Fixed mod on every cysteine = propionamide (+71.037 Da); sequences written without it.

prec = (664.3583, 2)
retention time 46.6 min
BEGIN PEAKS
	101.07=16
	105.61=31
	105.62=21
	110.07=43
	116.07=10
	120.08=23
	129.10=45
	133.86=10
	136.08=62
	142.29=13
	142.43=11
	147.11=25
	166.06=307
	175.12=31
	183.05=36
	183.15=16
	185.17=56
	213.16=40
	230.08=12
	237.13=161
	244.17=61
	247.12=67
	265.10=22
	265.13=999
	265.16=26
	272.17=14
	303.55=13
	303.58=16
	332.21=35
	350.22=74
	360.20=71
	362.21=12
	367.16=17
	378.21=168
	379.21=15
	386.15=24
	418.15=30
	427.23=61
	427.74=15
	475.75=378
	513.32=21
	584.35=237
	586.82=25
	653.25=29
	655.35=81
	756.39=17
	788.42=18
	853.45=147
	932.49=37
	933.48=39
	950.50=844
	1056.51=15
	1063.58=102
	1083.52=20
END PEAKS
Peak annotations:
- 175.12: y1
- 513.32: y5
- 584.35: y6
- 756.39: y8
- 853.45: y9
- 427.23: y9^2
- 950.50: y10
- 475.75: y10^2
- 1063.58: y11
- 166.06: b1
- 265.13: b2
- 378.21: b3
- 932.49: y10-18
- 933.48: y10-17
- 247.12: b2-18
- 360.20: b3-18
- 237.13: a2
- 350.22: a3
- 655.35: prec-18^2
- 185.17: int(VL-28)
- 213.16: int(VL)
- 110.07: imm(H)
Hits:
- (fo)-HVLPPGDAPAGLR (90%)
PTMs: formylation on the N-terminus; Calculated monoisotopic mass: 1326.7044 Da; Cleavages seen: 8 of 12; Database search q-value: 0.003; Taxon: Bos taurus; Order not fixed by the main ion series: G6-D7, P9-L12

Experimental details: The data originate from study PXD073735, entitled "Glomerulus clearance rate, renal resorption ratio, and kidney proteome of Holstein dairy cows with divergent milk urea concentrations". The sample originates from Bos taurus. The sample: strain: German Holstein; material: kidney cortex and medulla; medium: total mixed ration, 15% crude protein. Digestion: trypsin. The data come from Q Exactive HF.